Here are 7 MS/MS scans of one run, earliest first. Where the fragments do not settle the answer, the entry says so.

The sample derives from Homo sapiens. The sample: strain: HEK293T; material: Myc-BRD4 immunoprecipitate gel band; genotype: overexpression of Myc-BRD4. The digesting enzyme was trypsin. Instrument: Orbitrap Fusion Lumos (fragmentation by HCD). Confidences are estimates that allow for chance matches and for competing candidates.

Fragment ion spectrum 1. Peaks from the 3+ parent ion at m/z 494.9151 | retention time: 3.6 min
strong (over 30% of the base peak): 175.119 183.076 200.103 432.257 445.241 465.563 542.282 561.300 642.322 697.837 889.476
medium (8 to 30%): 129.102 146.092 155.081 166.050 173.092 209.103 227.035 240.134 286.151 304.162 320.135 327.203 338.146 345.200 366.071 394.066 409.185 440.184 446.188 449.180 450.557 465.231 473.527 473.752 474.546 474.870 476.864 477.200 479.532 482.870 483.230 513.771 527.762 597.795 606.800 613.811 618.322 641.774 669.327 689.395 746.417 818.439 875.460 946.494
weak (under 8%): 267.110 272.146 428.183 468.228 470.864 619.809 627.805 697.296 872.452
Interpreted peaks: 175.119 -> y1+; 304.162 -> y2+; 432.257 -> y3+; 561.300 -> y4+; 689.395 -> y5+; 345.200 -> y5++; 818.439 -> y6+; 889.476 -> y7+; 445.241 -> y7++; 542.282 -> y8++; 606.800 -> y9++; 642.322 -> y10++; 200.103 -> b2+; 286.151 -> y2-H2O+; 272.146 -> y4-H2O++; 872.452 -> y7-NH3+; 597.795 -> y9-H2O++; 697.837 -> y11-NH3++; 183.076 -> b2-NH3+
Ranked matches:
1) AQAEH[Carbamidomethyl]AEKEKER, probability 45%
2) AQAE[Carbamidomethyl]HAEKEKER, probability 25%
3) something else, probability 30%

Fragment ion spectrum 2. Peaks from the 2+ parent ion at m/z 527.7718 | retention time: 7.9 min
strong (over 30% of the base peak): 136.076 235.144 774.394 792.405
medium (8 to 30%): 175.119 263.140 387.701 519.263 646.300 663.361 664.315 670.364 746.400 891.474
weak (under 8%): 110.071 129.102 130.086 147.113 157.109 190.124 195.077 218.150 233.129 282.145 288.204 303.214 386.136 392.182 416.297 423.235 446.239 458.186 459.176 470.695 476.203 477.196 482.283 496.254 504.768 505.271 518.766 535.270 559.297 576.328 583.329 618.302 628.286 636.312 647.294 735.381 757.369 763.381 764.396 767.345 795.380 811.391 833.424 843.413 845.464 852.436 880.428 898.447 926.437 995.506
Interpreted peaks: 147.113 -> y1+; 303.214 -> y2+; 416.297 -> y3+; 576.328 -> y4+; 663.361 -> y5+; 792.405 -> y6+; 891.474 -> y7+; 446.239 -> y7++; 263.140 -> b2+; 392.182 -> b3+; 129.102 -> y1-H2O+; 130.086 -> y1-NH3+; 559.297 -> y4-NH3+; 774.394 -> y6-H2O+; 387.701 -> y6-H2O++; 235.144 -> a2+; 518.766 -> p-H2O++; 519.263 -> p-NH3++; 136.076 -> imm. Y
Ranked matches:
1) YVT[Formyl]SC[Carbamidomethyl]LRK, probability 90%
Calculated monoisotopic mass: 1053.5277 Da; Explained intensity: 68%

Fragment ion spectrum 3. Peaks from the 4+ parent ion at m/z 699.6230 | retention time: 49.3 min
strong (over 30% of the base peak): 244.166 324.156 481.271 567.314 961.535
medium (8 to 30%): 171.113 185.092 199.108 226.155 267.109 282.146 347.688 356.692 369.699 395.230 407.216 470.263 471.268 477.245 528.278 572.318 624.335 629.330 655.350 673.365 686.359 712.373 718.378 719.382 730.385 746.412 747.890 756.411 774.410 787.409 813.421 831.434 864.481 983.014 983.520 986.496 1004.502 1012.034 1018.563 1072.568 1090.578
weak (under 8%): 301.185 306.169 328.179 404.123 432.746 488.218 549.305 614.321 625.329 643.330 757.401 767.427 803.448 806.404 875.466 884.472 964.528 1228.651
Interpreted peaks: 244.166 -> y2+; 470.263 -> y4+; 567.314 -> y5+; 767.427 -> y7+; 864.481 -> y8+; 432.746 -> y8++; 961.535 -> y9+; 481.271 -> y9++; 1090.578 -> y10+; 614.321 -> y11++; 719.382 -> y13++; 471.268 -> b4+; 572.318 -> b5+; 673.365 -> b6+; 774.410 -> b7+; 226.155 -> y2-H2O+; 549.305 -> y5-H2O+; 1072.568 -> y10-H2O+; 655.350 -> b6-H2O+; 328.179 -> b6-H2O++; 528.278 -> b10-H2O++; 746.412 -> a7+; 171.113 -> int TP-CO; 185.092 -> int PS; 199.108 -> int TP; 267.109 -> int HE; 282.146 -> int PPS; 324.156 -> int EPP; 395.230 -> int PPSL; 477.245 -> int PIHE
Ranked matches:
1) RKADTTTPTTID[Carbamidomethyl]PIHEPPSLPPEPK, probability 20%
2) RK[Carbamidomethyl]ADTTTPTTIDPIHEPPSLPPEPK, probability 10%
3) RKAD[Carbamidomethyl]TTTPTTIDPIHEPPSLPPEPK, probability 10%
4) [Carbamidomethyl]-RKADTTTPTTIDPIHEPPSLPPEPK, probability 5%
5) something else, probability 55%

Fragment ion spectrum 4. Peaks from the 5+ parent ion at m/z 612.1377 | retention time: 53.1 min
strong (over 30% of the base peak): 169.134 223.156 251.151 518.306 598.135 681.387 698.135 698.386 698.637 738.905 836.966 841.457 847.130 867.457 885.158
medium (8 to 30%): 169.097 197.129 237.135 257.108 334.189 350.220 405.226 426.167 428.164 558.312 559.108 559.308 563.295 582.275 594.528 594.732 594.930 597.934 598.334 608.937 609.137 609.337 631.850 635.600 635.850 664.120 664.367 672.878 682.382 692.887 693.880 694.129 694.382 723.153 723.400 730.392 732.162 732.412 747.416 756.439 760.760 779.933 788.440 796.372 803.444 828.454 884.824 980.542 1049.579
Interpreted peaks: 1049.579 -> y9+; 631.850 -> y11++; 681.387 -> y12++; 738.905 -> y13++; 788.440 -> y14++; 836.966 -> y15++; 558.312 -> y15+++; 847.130 -> y22+++; 884.824 -> y23+++; 597.934 -> y26^5; 169.097 -> b2+; 405.226 -> b4+; 518.306 -> b5+; 692.887 -> b12++; 672.878 -> y12-NH3++; 730.392 -> y13-NH3++; 779.933 -> y14-NH3++; 828.454 -> y15-NH3++; 732.412 -> b13-H2O++; 334.189 -> int PVH; 350.220 -> int VHL; 598.135 -> y26^5 isotope; 598.334 -> y26^5 2nd isotope; 885.158 -> y23+++ isotope
Ranked matches:
1) APVHLPQRPEMKPVDVGRPVIRPPEQN, probability 90%
Calculated monoisotopic mass: 3055.6502 Da; Explained intensity: 44%

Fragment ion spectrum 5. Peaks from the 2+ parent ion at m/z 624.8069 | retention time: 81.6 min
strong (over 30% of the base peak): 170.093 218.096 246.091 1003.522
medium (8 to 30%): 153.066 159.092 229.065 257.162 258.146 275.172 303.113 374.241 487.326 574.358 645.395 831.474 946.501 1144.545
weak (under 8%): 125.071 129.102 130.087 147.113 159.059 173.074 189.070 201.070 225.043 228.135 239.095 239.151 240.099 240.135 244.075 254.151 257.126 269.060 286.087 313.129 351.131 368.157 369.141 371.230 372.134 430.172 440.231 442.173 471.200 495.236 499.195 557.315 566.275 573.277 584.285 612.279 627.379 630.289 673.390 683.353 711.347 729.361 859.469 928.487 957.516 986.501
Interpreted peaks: 147.113 -> y1+; 275.172 -> y2+; 374.241 -> y3+; 487.326 -> y4+; 574.358 -> y5+; 645.395 -> y6+; 831.474 -> y7+; 946.501 -> y8+; 1003.522 -> y9+; 246.091 -> b2+; 303.113 -> b3+; 129.102 -> y1-H2O+; 130.087 -> y1-NH3+; 257.162 -> y2-H2O+; 258.146 -> y2-NH3+; 627.379 -> y6-H2O+; 928.487 -> y8-H2O+; 986.501 -> y9-NH3+; 229.065 -> b2-NH3+; 286.087 -> b3-NH3+; 218.096 -> a2+; 189.070 -> int MG; 228.135 -> int VQ; 371.230 -> int ASLV; 430.172 -> int GS[Formyl]WA; 159.092 -> imm. W
Ranked matches:
1) NMGS[Formyl]WASLVQK, probability 70%
2) something else, probability 30%

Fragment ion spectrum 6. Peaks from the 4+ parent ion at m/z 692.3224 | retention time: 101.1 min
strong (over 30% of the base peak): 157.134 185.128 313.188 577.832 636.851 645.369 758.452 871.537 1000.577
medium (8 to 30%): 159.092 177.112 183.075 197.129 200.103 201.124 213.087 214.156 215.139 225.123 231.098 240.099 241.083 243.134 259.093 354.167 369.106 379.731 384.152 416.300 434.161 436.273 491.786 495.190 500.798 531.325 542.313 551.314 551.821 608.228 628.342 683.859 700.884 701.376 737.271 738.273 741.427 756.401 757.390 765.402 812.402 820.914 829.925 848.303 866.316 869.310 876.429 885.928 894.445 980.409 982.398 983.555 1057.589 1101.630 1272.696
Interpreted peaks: 416.300 -> y3+; 531.325 -> y4+; 645.369 -> y5+; 758.452 -> y6+; 379.731 -> y6++; 871.537 -> y7+; 436.273 -> y7++; 1000.577 -> y8+; 500.798 -> y8++; 1101.630 -> y9+; 551.314 -> y9++; 1272.696 -> y11+; 636.851 -> y11++; 700.884 -> y12++; 765.402 -> y13++; 829.925 -> y14++; 894.445 -> y15++; 185.128 -> b2+; 313.188 -> b3+; 608.228 -> b5+; 737.271 -> b6+; 866.316 -> b7+; 628.342 -> y5-NH3+; 741.427 -> y6-NH3+; 983.555 -> y8-NH3+; 491.786 -> y8-H2O++; 542.313 -> y9-H2O++; 756.401 -> y13-H2O++; 820.914 -> y14-H2O++; 885.928 -> y15-NH3++; 848.303 -> b7-H2O+; 157.134 -> a2+; 200.103 -> int AQ; 213.087 -> int TE-H2O; 215.139 -> int EL-CO; 225.123 -> int EL-H2O; 231.098 -> int TE; 241.083 -> int EE-H2O; 243.134 -> int EL; 259.093 -> int EE; 551.821 -> y9++ isotope
Ranked matches:
1) IAQLEEELEEEQGNTELINDRLK and an iron(III) ion in place of three protons (+52.911 Da), position not fixed by the fragments, probability 90%

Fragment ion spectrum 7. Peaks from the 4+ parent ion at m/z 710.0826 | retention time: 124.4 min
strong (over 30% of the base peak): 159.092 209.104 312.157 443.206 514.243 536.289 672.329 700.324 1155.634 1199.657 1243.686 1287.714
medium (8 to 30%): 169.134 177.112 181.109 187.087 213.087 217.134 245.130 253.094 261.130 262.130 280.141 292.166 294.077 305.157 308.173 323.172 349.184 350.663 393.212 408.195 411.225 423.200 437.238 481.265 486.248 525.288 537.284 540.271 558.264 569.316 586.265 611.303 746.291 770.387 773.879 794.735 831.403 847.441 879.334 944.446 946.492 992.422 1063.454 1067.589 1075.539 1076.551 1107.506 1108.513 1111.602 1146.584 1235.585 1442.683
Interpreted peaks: 294.077 -> y2+; 879.334 -> y7+; 992.422 -> y8+; 1063.454 -> y9+; 209.104 -> b2+; 280.141 -> b3+; 443.206 -> b4+; 514.243 -> b5+; 700.324 -> b6+; 350.663 -> b6++; 944.446 -> b8+; 1107.506 -> b9+; 773.879 -> b13++; 262.130 -> b3-H2O+; 181.109 -> a2+; 486.248 -> a5+; 672.329 -> a6+; 308.173 -> int GLH; 312.157 -> int PVD; 408.195 -> int PFY; 411.225 -> int PVDV; 423.200 -> int GLHD; 536.289 -> int PFYK; 540.271 -> int PVDVE; 611.303 -> int PVDVEA; 159.092 -> imm. W; 1108.513 -> b9+ isotope
Ranked matches:
1) HAAYAWPFYKPVDVEALGLHDYC[Carbamidomethyl]D, probability 99%
Calculated monoisotopic mass: 2836.2955 Da; Explained intensity: 55%